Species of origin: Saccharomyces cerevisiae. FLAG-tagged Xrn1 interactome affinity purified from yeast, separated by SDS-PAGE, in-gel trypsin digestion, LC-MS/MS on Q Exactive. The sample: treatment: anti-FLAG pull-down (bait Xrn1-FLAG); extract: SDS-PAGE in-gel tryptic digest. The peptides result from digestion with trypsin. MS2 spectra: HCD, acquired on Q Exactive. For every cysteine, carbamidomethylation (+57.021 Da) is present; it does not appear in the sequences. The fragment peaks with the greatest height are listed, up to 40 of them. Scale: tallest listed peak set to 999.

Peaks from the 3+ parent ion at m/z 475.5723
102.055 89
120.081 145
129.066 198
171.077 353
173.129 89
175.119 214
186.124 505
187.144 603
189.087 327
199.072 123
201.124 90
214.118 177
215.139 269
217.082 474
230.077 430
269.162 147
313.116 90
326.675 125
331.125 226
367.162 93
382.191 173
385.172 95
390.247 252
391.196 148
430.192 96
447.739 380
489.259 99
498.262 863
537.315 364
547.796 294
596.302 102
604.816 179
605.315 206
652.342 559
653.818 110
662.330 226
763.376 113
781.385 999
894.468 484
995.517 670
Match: TN[Deamidated]NVTLEDFSKR [0.95]
Modifications: deamidation on N2 | Calculated monoisotopic mass: 1423.6943 Da | Mass error: +0.5 ppm | Backbone bonds with an ion: 10 of 11 | From protein: 5'-3' exoribonuclease 1 (XRN1, P22147) | Taxon: Saccharomyces cerevisiae | Measured neutral mass: 1423.695 Da
Explained peaks:
102.055 89 Imm-E
120.081 145 Imm-F
129.066 198 ?
171.077 353 ?
173.129 89 internal VT-CO
175.119 214 y1
186.124 505 internal NV-CO
187.144 603 internal TL-CO
189.087 327 a2
199.072 123 b2-H2O
201.124 90 internal VT
214.118 177 internal NV
215.139 269 internal TL
217.082 474 b2
230.077 430 internal N[Deamidated]N
269.162 147 y4^2
313.116 90 b3-H2O
326.675 125 y5^2
331.125 226 b3
367.162 93 ?
382.191 173 y6-H2O^2
385.172 95 ?
390.247 252 y3
391.196 148 y6^2
430.192 96 b4
447.739 380 y7^2
489.259 99 y8-H2O^2
498.262 863 y8^2
537.315 364 y4
547.796 294 y9^2
596.302 102 y10-NH3^2
604.816 179 y10^2
605.315 206 y10^2 isotope
652.342 559 y5
653.818 110 y11-NH3^2
662.330 226 y11^2
763.376 113 y6-H2O
781.385 999 y6
894.468 484 y7
995.517 670 y8